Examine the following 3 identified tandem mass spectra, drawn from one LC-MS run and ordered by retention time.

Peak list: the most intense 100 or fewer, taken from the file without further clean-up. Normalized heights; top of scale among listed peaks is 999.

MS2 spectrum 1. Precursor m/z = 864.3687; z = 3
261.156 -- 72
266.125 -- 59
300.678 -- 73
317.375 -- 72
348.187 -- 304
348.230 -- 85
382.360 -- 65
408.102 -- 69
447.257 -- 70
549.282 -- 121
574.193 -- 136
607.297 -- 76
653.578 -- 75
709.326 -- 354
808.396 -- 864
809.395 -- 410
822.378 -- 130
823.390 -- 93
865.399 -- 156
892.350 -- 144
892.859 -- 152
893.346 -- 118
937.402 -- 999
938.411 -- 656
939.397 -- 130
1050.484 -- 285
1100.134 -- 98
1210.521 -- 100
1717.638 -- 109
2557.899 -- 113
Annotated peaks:
- y2, 261.156
- HQ internal, 266.125
- y3, 348.187
- y4, 447.257
- PSNC[Carbamidomethyl]D internal, 574.193
- b6, 709.326
- b7, 808.396
- b7 iso1, 809.395
- y8, 822.378
- y16++, 892.350
- y16++ iso1, 892.859
- y9, 937.402
- y9 iso1, 938.411
- y10, 1050.484
- y11, 1210.521
Candidates:
- SNELHQVPSNC[Carbamidomethyl]DC[Carbamidomethyl]LN[Deamidated]GGTC[Carbamidomethyl]VSNK (fairly confident)
Explained intensity: 77%; Taxon: Homo sapiens; Neutral mass: 2590.084 Da; Order not fixed by the main ion series: S1-Q6, P8-D12, G16-C19, N22-K23

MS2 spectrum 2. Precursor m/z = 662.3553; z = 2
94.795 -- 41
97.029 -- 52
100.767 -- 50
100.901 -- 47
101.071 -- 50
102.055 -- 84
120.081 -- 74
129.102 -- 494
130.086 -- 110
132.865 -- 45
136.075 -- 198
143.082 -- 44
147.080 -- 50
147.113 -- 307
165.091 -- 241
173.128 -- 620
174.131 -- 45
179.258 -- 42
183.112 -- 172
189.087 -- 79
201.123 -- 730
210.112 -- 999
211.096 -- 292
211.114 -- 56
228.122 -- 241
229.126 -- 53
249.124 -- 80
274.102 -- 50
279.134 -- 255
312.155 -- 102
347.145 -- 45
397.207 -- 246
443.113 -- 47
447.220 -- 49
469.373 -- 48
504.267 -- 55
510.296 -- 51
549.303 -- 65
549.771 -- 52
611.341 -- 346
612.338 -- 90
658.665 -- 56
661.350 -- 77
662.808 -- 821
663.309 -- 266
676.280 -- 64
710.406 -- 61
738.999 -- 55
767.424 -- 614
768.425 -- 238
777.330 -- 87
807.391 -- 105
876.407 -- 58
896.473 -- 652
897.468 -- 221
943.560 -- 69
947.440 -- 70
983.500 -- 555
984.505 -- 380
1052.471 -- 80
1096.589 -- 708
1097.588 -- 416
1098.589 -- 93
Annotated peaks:
- imm E, 102.055
- y1-H2O, 129.102
- y1-NH3, 130.086
- imm Y, 136.075
- y1, 147.113
- SEG internal, 274.102
- y3, 397.207
- y4, 510.296
- y5, 611.341
- y6, 710.406
- y7, 767.424
- y7 iso1, 768.425
- y8, 896.473
- y9, 983.500
- y9 iso1, 984.505
- y10, 1096.589
- y10 iso1, 1097.588
- y10 iso2, 1098.589
Candidates:
- [Acetyl]-GKLSEGVTISYK (fairly confident)
Explained intensity: 45%; Taxon: Homo sapiens; Neutral mass: 1322.696 Da; Order not fixed by the main ion series: G1-K2, S10-Y11

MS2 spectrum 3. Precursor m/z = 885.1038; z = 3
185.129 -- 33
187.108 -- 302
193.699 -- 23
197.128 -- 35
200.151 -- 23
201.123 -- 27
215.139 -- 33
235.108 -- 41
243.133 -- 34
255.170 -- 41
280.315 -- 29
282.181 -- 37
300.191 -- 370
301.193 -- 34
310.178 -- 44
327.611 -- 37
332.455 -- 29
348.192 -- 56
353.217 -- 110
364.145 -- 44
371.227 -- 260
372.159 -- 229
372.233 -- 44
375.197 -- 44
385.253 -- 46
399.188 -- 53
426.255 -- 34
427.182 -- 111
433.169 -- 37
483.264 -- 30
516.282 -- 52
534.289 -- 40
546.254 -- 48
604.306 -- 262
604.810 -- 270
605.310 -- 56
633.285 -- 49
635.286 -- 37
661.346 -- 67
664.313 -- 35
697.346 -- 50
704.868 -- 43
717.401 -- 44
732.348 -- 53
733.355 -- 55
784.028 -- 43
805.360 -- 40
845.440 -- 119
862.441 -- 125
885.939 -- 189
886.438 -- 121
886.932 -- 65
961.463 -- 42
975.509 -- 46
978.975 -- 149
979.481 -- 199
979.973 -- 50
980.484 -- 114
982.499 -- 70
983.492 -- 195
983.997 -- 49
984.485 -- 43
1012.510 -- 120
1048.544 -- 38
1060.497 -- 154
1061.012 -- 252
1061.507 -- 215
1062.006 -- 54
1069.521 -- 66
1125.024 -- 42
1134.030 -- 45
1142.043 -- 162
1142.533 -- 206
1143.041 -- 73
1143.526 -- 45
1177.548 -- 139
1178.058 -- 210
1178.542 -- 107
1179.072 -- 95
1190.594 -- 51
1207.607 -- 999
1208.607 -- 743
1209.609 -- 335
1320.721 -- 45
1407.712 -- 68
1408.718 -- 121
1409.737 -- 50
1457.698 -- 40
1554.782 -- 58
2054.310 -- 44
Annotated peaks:
- IA internal, 185.129
- b2, 187.108
- SI internal, 201.123
- AY internal, 235.108
- b3-H2O, 282.181
- b3, 300.191
- b3 iso1, 301.193
- IAY internal, 348.192
- b4-H2O, 353.217
- b4, 371.227
- b4 iso1, 372.233
- y3, 375.197
- b5-H2O, 516.282
- b5, 534.289
- y10++, 604.306
- y10++ iso1, 604.810
- y10++ iso2, 605.310
- y5, 633.285
- b6, 697.346
- y6, 732.348
- y7, 845.440
- b16++, 961.463
- y16++, 978.975
- y16++ iso1, 979.481
- y8, 982.499
- y17++, 1060.497
- y18++, 1142.043
- y19++, 1177.548
- y19++ iso1, 1178.058
- y10-NH3, 1190.594
- y10, 1207.607
- y10 iso1, 1208.607
- y10 iso2, 1209.609
- y12, 1407.712
- y13, 1554.782
Candidates:
- SVIAYYWSEFSIPQHLVEEAER (confident)
Explained intensity: 59%; Taxon: Homo sapiens; Neutral mass: 2652.290 Da; Order not fixed by the main ion series: S1-V2, W7-E9, S11-I12, P13-Q14, A20-R22

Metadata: Species of origin: Homo sapiens. Conditions of this sample: strain: OVCAR433; material: exosomes from cell culture; health: epithelial ovarian cancer; method: Q Exactive LC-MS/MS. Peptide fragmentation: HCD.